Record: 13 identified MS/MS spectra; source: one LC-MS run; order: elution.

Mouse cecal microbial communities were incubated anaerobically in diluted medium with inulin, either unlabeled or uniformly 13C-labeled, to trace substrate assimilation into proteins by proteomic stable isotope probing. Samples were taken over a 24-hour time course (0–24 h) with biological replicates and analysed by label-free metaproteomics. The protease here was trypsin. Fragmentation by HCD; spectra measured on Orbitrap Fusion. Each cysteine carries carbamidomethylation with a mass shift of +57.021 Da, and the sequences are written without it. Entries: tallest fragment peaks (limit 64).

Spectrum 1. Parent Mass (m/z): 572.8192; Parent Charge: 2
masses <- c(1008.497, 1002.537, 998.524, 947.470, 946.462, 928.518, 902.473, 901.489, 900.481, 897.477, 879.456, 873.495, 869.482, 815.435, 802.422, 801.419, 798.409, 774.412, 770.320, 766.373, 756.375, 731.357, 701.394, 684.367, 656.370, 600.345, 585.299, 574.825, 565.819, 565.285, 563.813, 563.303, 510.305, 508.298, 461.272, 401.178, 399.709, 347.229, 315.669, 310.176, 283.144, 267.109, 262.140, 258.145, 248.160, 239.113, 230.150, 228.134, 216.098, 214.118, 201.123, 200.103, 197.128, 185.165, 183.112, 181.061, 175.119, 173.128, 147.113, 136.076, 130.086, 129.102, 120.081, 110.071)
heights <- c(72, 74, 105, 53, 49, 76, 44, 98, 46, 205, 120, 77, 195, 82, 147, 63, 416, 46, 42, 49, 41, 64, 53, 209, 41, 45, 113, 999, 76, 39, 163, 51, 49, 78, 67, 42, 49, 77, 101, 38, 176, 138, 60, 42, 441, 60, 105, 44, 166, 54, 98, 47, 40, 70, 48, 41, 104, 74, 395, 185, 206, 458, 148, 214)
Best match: ERDIAVNVTK - 99%
Monoisotopic mass: 1143.6248 Da
Measured neutral mass: 1143.624 Da
Labelled peaks:
| m/z | ion |
|---|---|
| 129.102 | y1-H2O+ |
| 130.086 | y1-NH3+ |
| 147.113 | y1+ |
| 230.150 | y2-H2O+ |
| 248.160 | y2+ |
| 347.229 | y3+ |
| 399.709 | b7++ |
| 401.178 | b3+ |
| 461.272 | y4+ |
| 508.298 | y9++ |
| 563.813 | prec-H2O++ |
| 585.299 | b5+ |
| 656.370 | a6+ |
| 684.367 | b6+ |
| 798.409 | b7+ |
| 869.482 | a8+ |
| 897.477 | b8+ |
| 998.524 | b9+ |

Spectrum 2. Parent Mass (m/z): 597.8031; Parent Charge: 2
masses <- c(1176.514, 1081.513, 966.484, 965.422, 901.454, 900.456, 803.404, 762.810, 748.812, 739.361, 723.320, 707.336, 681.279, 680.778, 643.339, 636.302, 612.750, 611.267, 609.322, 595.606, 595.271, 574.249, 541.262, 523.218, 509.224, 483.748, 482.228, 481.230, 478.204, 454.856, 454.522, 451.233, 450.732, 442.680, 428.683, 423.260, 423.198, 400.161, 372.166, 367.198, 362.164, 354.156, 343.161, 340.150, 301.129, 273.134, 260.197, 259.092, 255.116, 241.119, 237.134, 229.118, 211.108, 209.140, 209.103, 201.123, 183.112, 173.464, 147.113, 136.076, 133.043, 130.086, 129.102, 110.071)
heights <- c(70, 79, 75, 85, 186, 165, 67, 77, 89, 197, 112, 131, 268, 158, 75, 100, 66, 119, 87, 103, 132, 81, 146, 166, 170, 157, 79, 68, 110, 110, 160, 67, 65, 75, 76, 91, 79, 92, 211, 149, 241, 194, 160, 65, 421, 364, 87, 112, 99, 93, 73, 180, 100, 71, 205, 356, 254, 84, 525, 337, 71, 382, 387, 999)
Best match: LDNLKEDGYK - 99%
Monoisotopic mass: 1193.5928 Da
Measured neutral mass: 1193.592 Da
Labelled peaks:
| m/z | ion |
|---|---|
| 129.102 | y1-H2O+ |
| 130.086 | y1-NH3+ |
| 136.076 | imm(Y) |
| 147.113 | y1+ |
| 201.123 | a2+ |
| 211.108 | b2-H2O+ |
| 229.118 | b2+ |
| 343.161 | b3+ |
| 367.198 | y3+ |
| 482.228 | y4+ |
| 483.748 | y8++ |
| 541.262 | y9++ |
| 611.267 | y5+ |
| 739.361 | y6+ |
| 966.484 | y8+ |
| 1081.513 | y9+ |
Probably mixed in: EVEEAIDNM[+15.9949]K, charge 2, m/z 597.27; its peaks: y4+ 523.218, y5+ 636.302, y6+ 707.336, y8+ 965.422

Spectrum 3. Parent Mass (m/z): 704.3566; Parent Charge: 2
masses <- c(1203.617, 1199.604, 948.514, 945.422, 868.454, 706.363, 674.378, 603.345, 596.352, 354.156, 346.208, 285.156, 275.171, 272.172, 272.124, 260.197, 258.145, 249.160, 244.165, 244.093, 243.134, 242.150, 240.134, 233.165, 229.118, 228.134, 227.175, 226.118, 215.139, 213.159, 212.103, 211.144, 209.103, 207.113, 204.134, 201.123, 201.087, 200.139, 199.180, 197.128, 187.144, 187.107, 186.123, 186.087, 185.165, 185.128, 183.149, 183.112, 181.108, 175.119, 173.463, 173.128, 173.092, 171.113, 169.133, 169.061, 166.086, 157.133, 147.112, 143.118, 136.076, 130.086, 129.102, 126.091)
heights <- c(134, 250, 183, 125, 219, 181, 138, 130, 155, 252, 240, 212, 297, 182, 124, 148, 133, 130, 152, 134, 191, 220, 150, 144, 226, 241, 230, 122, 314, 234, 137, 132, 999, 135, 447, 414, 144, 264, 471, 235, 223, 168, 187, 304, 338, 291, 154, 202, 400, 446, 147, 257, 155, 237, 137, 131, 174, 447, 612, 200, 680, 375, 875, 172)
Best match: HAYNTFAGTVAAGK - 99%
Monoisotopic mass: 1406.6943 Da
Measured neutral mass: 1406.699 Da
Labelled peaks:
| m/z | ion |
|---|---|
| 129.102 | y1-H2O+ |
| 130.086 | y1-NH3+ |
| 136.076 | imm(Y) |
| 147.112 | y1+ |
| 181.108 | a2+ |
| 186.123 | y2-H2O+ |
| 187.107 | y2-NH3+ |
| 204.134 | y2+ |
| 209.103 | b2+ |
| 242.150 | internal-VAA |
| 258.145 | y3-NH3+ |
| 275.171 | y3+ |
| 346.208 | y4+ |
| 354.156 | b3-H2O+ |
| 603.345 | y7+ |
| 674.378 | y8+ |
| 945.422 | b9-H2O+ |
| 1199.604 | y12+ |

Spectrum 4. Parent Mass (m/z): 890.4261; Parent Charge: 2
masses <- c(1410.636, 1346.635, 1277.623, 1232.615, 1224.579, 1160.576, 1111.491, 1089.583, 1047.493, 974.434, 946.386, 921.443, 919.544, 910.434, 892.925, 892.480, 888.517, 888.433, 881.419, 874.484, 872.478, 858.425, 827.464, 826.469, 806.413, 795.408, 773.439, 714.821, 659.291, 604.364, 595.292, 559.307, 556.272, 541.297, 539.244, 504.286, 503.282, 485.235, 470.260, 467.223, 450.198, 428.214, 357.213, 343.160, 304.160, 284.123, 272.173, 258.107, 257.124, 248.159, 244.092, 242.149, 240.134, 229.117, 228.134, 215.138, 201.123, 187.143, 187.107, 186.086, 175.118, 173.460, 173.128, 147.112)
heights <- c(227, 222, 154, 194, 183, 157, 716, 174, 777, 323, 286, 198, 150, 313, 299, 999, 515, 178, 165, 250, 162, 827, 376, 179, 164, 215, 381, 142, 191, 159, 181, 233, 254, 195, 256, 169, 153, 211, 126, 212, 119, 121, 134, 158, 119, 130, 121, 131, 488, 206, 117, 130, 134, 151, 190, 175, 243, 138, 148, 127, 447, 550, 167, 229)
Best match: AANLDAIHDTVHEM[+15.9949]AR - 99%
Monoisotopic mass: 1778.8370 Da
Measured neutral mass: 1778.838 Da
Labelled peaks:
| m/z | ion |
|---|---|
| 175.118 | y1+ |
| 257.124 | b3+ |
| 343.160 | internal-NLD |
| 467.223 | b5-H2O+ |
| 485.235 | b5+ |
| 539.244 | b6-NH3+ |
| 556.272 | b6+ |
| 595.292 | y5-CH4SO+ |
| 659.291 | y5+ |
| 795.408 | y7-CH4SO+ |
| 806.413 | b8+ |
| 858.425 | prec-CH4SO++ |
| 881.419 | prec-H2O++ |
| 910.434 | y8-CH4SO+ |
| 921.443 | b9+ |
| 974.434 | y8+ |
| 1047.493 | y9-CH4SO+ |
| 1111.491 | y9+ |
| 1160.576 | y10-CH4SO+ |
| 1224.579 | y10+ |
| 1346.635 | y12-CH4SO+ |
| 1410.636 | y12+ |

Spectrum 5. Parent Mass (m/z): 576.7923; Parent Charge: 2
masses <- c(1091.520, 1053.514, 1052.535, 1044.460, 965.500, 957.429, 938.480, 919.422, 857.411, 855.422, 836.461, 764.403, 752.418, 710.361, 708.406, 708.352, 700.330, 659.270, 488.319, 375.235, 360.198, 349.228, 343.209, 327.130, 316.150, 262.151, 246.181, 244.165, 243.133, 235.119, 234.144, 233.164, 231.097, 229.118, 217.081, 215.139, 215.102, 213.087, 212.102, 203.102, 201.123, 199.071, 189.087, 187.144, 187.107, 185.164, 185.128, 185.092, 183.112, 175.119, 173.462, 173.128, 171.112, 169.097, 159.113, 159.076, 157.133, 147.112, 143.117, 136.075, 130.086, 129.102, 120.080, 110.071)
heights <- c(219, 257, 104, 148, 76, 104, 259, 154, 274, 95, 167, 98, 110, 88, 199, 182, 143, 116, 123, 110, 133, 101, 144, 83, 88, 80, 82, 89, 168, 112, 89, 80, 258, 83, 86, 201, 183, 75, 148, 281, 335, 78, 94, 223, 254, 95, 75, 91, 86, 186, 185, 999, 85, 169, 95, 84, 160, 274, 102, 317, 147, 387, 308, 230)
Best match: VDGEEYTIVK - 99%
Monoisotopic mass: 1151.5710 Da
Measured neutral mass: 1151.570 Da
Labelled peaks:
| m/z | ion |
|---|---|
| 129.102 | y1-H2O+ |
| 130.086 | y1-NH3+ |
| 136.075 | imm(Y) |
| 147.112 | y1+ |
| 187.107 | a2+ |
| 215.102 | b2+ |
| 246.181 | y2+ |
| 752.418 | y6+ |
| 938.480 | y8+ |
| 1053.514 | y9+ |

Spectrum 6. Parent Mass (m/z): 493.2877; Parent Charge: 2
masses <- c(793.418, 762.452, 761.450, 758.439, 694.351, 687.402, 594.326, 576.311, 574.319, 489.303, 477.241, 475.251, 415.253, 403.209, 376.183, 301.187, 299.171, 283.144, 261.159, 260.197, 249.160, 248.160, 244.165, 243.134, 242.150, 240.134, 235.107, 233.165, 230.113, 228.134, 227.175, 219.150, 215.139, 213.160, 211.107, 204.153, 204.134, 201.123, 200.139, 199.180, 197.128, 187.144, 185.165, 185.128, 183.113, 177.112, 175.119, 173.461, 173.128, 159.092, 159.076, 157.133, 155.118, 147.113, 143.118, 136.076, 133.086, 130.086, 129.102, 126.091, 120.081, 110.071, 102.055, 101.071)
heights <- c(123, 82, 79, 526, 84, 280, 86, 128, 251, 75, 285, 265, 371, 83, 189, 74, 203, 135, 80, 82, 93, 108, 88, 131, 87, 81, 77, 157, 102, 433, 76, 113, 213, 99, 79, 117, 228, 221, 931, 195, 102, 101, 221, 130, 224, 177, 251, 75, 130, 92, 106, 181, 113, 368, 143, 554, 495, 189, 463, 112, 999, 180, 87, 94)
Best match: NLALVVGDGK - 99%
Monoisotopic mass: 984.5604 Da
Measured neutral mass: 984.561 Da
Labelled peaks:
| m/z | ion |
|---|---|
| 129.102 | y1-H2O+ |
| 130.086 | y1-NH3+ |
| 147.113 | y1+ |
| 200.139 | a2+ |
| 204.134 | y2+ |
| 211.107 | b2-NH3+ |
| 228.134 | b2+ |
| 299.171 | b3+ |
| 376.183 | y4+ |
| 475.251 | y5+ |
| 574.319 | y6+ |
| 687.402 | y7+ |
| 758.439 | y8+ |

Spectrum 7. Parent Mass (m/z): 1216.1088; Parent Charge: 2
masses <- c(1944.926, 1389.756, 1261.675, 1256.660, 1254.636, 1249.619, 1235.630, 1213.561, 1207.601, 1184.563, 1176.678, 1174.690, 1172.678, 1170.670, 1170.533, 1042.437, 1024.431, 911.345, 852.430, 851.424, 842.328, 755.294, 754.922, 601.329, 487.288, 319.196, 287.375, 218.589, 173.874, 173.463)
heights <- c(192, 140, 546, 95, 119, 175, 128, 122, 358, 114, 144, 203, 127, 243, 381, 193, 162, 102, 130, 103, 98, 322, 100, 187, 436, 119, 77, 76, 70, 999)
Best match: TSEANHDSSLKPLSISYNPATAK - 90%
Monoisotopic mass: 2430.2027 Da
Measured neutral mass: 2430.203 Da
Labelled peaks:
| m/z | ion |
|---|---|
| 319.196 | y3+ |
| 487.288 | y5+ |
| 601.329 | y6+ |
| 755.294 | b7+ |
| 842.328 | b8+ |
| 851.424 | y8+ |
| 911.345 | b9-H2O+ |
| 1024.431 | b10-H2O+ |
| 1042.437 | b10+ |
| 1170.533 | b11+ |
| 1207.601 | prec-NH3++ |
| 1261.675 | y12+ |
| 1389.756 | y13+ |
| 1944.926 | b18+ |

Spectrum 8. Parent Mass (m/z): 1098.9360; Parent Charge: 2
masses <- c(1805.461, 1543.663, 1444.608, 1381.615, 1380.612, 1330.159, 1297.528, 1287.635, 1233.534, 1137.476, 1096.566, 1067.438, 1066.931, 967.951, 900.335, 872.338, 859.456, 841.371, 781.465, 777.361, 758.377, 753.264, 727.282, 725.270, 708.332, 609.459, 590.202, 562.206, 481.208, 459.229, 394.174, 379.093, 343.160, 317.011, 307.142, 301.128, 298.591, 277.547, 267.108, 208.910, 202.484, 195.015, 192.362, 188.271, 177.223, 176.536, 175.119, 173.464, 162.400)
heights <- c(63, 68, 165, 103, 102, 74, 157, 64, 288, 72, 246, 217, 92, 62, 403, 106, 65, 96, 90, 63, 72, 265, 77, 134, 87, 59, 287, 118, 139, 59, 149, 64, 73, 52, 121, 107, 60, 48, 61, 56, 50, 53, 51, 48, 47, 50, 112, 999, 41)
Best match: YCEHYFPDM[+15.9949]TENLSSCK - 90%
Monoisotopic mass: 2195.8598 Da
Measured neutral mass: 2195.857 Da
Labelled peaks:
| m/z | ion |
|---|---|
| 307.142 | y2+ |
| 394.174 | y3+ |
| 481.208 | y4+ |
| 562.206 | a4+ |
| 590.202 | b4+ |
| 708.332 | y6+ |
| 725.270 | a5+ |
| 753.264 | b5+ |
| 872.338 | a6+ |
| 900.335 | b6+ |
| 1066.931 | prec-CH4SO++ |
| 1067.438 | y9-H2O+ |
| 1233.534 | y11-CH4SO+ |
| 1297.528 | y11+ |
| 1380.612 | y12-CH4SO+ |
| 1381.615 | y12-CH4SO+ isotope |
| 1444.608 | y12+ |
| 1543.663 | y13-CH4SO+ |

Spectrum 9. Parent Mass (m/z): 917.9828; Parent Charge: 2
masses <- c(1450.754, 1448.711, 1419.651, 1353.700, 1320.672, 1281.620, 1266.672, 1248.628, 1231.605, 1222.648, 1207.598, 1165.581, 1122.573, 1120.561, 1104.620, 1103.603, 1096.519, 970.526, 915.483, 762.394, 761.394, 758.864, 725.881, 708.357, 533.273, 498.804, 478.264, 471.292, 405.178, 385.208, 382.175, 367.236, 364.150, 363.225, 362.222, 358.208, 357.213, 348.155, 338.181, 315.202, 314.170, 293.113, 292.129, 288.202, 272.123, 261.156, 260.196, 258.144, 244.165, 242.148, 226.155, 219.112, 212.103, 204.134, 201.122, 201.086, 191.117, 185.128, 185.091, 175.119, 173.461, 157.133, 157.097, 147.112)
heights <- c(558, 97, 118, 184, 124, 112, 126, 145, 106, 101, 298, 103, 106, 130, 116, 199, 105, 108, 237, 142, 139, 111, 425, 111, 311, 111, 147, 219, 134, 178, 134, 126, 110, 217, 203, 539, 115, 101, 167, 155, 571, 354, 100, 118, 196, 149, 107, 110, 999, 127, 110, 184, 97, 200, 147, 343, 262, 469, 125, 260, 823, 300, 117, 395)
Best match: LAEAPSYGKPITEYAPK - 99%
Monoisotopic mass: 1833.9513 Da
Measured neutral mass: 1833.951 Da
Labelled peaks:
| m/z | ion |
|---|---|
| 147.112 | y1+ |
| 157.133 | a2+ |
| 185.128 | b2+ |
| 226.155 | y2-H2O+ |
| 244.165 | y2+ |
| 272.123 | internal-AEA |
| 314.170 | b3+ |
| 315.202 | y3+ |
| 348.155 | internal-PSY |
| 357.213 | a4+ |
| 364.150 | internal-EYA |
| 385.208 | b4+ |
| 405.178 | internal-PSYG |
| 478.264 | y4+ |
| 533.273 | internal-PSYGK |
| 708.357 | y6+ |
| 725.881 | y13++ |
| 761.394 | y14++ |
| 1103.603 | y10+ |
| 1266.672 | y11+ |
| 1353.700 | y12+ |
| 1450.754 | y13+ |

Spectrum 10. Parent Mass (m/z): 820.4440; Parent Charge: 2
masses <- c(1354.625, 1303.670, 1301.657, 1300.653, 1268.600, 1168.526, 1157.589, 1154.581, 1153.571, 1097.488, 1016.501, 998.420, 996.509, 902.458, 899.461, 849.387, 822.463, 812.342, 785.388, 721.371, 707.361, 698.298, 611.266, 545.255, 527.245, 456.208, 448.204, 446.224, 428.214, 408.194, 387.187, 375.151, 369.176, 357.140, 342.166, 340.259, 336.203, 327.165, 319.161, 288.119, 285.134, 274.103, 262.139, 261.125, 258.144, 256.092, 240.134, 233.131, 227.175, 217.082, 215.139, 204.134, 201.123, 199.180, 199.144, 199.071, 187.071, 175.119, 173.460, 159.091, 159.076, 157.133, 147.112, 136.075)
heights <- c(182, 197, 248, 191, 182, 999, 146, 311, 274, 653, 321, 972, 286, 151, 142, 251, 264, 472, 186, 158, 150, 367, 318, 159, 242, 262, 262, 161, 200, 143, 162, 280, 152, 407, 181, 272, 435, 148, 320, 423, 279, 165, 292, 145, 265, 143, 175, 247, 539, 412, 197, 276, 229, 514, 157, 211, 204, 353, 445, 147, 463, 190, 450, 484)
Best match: IILFHNGVIQQDDK - 99%
Monoisotopic mass: 1638.8730 Da
Measured neutral mass: 1638.873 Da
Labelled peaks:
| m/z | ion |
|---|---|
| 147.112 | y1+ |
| 199.180 | a2+ |
| 227.175 | b2+ |
| 262.139 | y2+ |
| 340.259 | b3+ |
| 707.361 | y12++ |
| 902.458 | y8+ |
| 1016.501 | y9+ |
| 1153.571 | y10+ |
| 1154.581 | y10+ isotope |

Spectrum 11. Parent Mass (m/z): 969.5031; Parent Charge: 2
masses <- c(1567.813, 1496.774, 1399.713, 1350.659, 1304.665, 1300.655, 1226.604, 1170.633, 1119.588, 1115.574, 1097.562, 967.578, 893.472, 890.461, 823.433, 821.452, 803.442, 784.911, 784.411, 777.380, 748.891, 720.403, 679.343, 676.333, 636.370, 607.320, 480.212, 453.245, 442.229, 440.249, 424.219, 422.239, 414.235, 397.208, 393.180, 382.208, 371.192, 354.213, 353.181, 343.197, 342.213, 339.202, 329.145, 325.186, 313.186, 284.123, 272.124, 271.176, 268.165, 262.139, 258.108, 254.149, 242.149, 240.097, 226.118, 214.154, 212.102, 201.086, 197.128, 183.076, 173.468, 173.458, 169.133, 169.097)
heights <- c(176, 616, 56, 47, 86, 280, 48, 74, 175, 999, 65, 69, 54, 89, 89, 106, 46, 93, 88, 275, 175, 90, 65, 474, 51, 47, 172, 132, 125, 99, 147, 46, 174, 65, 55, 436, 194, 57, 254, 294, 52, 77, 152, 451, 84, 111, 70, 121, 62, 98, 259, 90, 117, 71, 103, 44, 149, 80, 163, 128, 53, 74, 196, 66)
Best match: EAGIAPVGQPQITPVSMDK - 99%
Monoisotopic mass: 1936.9928 Da
Measured neutral mass: 1936.992 Da
Labelled peaks:
| m/z | ion |
|---|---|
| 169.097 | internal-AP |
| 169.133 | internal-PV-CO |
| 183.076 | b2-H2O+ |
| 197.128 | internal-PV |
| 201.086 | b2+ |
| 214.154 | internal-QI-CO |
| 226.118 | internal-QP |
| 240.097 | b3-H2O+ |
| 242.149 | internal-QI |
| 254.149 | internal-PVG |
| 258.108 | b3+ |
| 262.139 | y2+ |
| 268.165 | internal-APV |
| 313.186 | internal-AGIA |
| 325.186 | internal-APVG |
| 339.202 | internal-PQI |
| 343.197 | a4+ |
| 353.181 | b4-H2O+ |
| 371.192 | b4+ |
| 382.208 | internal-PVGQ |
| 393.180 | y3+ |
| 414.235 | a5+ |
| 424.219 | b5-H2O+ |
| 440.249 | internal-PQIT |
| 442.229 | b5+ |
| 480.212 | y4+ |
| 607.320 | internal-PVGQPQ |
| 636.370 | internal-PQITPV |
| 676.333 | y6+ |
| 748.891 | y14++ |
| 777.380 | y7+ |
| 784.411 | y15++ |
| 784.911 | y15++ isotope |
| 823.433 | b9+ |
| 890.461 | y8+ |
| 1097.562 | y10-H2O+ |
| 1115.574 | y10+ |
| 1226.604 | y11-NH3+ |
| 1300.655 | y12+ |
| 1399.713 | y13+ |
| 1496.774 | y14+ |
| 1567.813 | y15+ |

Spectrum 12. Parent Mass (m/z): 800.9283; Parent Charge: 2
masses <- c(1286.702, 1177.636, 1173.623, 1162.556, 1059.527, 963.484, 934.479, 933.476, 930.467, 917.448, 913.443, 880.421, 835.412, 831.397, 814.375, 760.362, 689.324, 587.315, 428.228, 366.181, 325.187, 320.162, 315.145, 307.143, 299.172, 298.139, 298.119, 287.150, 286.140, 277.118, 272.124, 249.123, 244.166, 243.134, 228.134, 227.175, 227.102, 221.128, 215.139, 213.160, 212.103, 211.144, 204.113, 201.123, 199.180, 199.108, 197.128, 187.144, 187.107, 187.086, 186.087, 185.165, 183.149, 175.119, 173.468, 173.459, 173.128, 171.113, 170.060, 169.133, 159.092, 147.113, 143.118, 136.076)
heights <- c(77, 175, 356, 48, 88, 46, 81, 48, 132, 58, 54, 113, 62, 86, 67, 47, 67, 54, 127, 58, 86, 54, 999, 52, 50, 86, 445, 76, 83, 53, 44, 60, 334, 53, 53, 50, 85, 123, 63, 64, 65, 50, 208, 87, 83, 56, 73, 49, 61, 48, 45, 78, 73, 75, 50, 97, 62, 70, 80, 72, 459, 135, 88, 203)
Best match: WQIPLNSNYAAVPK - 90%
Monoisotopic mass: 1599.8409 Da
Measured neutral mass: 1599.842 Da
Labelled peaks:
| m/z | ion |
|---|---|
| 136.076 | imm(Y) |
| 143.118 | internal-AV-CO |
| 147.113 | y1+ |
| 159.092 | imm(W) |
| 169.133 | internal-VP-CO |
| 171.113 | internal-AV |
| 183.149 | internal-IP-CO |
| 197.128 | internal-VP |
| 211.144 | internal-IP |
| 228.134 | internal-LN |
| 244.166 | y2+ |
| 287.150 | a2+ |
| 298.119 | b2-NH3+ |
| 315.145 | b2+ |
| 325.187 | internal-PLN |
| 428.228 | b3+ |
| 587.315 | y11++ |
| 689.324 | internal-PLNSNY |
| 963.484 | y9+ |
| 1173.623 | y11+ |
| 1286.702 | y12+ |

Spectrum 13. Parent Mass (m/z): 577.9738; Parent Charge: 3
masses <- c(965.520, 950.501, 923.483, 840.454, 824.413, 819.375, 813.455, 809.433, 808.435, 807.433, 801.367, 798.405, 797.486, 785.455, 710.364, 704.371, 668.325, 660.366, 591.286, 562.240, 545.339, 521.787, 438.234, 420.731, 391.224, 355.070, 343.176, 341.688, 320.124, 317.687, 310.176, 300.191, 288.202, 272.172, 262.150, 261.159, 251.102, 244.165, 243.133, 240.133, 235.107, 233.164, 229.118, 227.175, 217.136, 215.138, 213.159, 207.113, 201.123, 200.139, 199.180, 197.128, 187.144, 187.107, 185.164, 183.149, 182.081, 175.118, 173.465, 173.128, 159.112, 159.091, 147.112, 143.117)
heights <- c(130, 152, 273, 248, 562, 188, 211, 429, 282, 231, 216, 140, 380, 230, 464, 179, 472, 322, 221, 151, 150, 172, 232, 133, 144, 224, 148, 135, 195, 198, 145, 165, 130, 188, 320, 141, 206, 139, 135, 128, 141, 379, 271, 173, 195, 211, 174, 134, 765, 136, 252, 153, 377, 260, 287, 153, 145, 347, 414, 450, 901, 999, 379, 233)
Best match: TLIHNMVVGVTEGFSK - 99%
Monoisotopic mass: 1730.9025 Da
Measured neutral mass: 1730.900 Da
Labelled peaks:
| m/z | ion |
|---|---|
| 147.112 | y1+ |
| 187.144 | a2+ |
| 197.128 | b2-H2O+ |
| 215.138 | b2+ |
| 438.234 | y4+ |
| 668.325 | y6+ |
| 710.364 | b6+ |
| 809.433 | b7+ |
| 824.413 | y8+ |
| 923.483 | y9+ |
| 965.520 | b9+ |